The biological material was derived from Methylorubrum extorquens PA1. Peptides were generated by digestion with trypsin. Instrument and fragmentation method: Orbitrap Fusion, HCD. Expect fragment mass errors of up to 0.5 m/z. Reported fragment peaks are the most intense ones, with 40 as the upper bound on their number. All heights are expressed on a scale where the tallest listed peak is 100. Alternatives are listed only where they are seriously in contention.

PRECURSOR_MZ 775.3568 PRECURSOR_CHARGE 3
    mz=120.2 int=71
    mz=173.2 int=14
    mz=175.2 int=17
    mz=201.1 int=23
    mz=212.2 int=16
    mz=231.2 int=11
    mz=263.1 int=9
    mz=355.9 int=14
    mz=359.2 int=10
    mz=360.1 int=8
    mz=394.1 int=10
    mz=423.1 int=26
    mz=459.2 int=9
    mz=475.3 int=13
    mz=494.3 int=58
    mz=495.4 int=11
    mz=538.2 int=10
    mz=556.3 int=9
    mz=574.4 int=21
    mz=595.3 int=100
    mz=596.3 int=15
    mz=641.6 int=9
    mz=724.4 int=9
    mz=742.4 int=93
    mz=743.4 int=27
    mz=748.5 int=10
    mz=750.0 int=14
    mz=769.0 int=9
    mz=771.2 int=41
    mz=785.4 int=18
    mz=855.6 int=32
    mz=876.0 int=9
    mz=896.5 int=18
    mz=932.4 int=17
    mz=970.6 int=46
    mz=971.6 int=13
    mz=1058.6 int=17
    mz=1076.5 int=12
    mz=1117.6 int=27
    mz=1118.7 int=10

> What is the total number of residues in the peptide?
A total of 20 residues.

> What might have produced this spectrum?
VTEEDPNFGSMFDLFTATFR
How sure: firm

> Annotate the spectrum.
175.2: y1, 212.2: y3^2, 494.3: y4, 595.3: y5, 742.4: y6, 855.6: y7, 970.6: y8, 1117.6: y9, 876.0: y15^2, 201.1: b2, 459.2: b4, 574.4: b5, 785.4: b7, 932.4: b8, 1076.5: b10, 724.4: y6-H2O, 556.3: b5-H2O, 173.2: a2, 120.2: F immonium, 495.4: y4 13C, 596.3: y5 13C, 743.4: y6 13C, 971.6: y8 13C, 1118.7: y9 13C

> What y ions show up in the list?
y1, y3, y4, y5, y6, y7, y8, y9 and y15.

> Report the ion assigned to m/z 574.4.
The peak at m/z 574.4 is b5: the first 5 residues (VTEED), charge 1+.